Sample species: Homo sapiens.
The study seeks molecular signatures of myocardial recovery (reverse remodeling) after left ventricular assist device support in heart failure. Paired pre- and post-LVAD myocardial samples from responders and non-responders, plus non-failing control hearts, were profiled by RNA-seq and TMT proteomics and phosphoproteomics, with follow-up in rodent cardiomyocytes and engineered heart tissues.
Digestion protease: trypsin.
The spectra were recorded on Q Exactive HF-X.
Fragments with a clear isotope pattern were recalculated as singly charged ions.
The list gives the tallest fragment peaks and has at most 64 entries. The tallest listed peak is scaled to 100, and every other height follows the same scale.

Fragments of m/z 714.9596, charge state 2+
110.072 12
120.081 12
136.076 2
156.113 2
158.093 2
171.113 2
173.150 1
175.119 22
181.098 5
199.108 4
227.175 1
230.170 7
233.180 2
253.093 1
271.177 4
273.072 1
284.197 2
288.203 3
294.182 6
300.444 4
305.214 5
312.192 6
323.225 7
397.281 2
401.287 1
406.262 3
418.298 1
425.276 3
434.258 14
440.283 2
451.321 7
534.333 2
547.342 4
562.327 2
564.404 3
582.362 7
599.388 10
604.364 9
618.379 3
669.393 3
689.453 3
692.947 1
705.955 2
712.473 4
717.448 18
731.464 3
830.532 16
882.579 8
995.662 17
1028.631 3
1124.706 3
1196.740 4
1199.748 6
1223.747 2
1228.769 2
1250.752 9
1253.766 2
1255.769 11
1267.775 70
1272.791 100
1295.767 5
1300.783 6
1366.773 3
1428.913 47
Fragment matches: 175.119 [y1 +R]; 288.203 [y2 +I]; 401.287 [y3 +I]; 599.388 [y5 +PT]; 712.473 [y6 +I]; 882.579 [y8 +GI]; 995.662 [y9 +L]; 434.258 [b1 +[+304.2071]-E]; 547.342 [b2 +L]; 604.364 [b3 +G]; 717.448 [b4 +I]; 830.532 [b5 +I]; 1028.631 [b7 +PT]; 158.093 [y1-NH3]; 271.177 [y2-NH3]; 582.362 [y5-NH3]; 406.262 [a1]; 689.453 [a4]; 705.955 [prec-H2O^2]; 1428.913 [prec]; 284.197 [int LGI]; 294.182 [int IPT-H2O]; 312.192 [int IPT]; 397.281 [int LGII]; 425.276 [int IIPT]; 305.214 [intact tag]
Match: [+304.2071]-ELGIIPTIIR
Confidence: 99%
PTMs: a TMTpro tag on the N-terminus
Chemical formula: C60[13C]7H118N14[15N]2O17
Theoretical neutral mass: 1427.9036 Da
Precursor mass error: +0.7 ppm
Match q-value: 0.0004
Observed mass: 1427.905 Da
Stretches of unproven order: P6-T7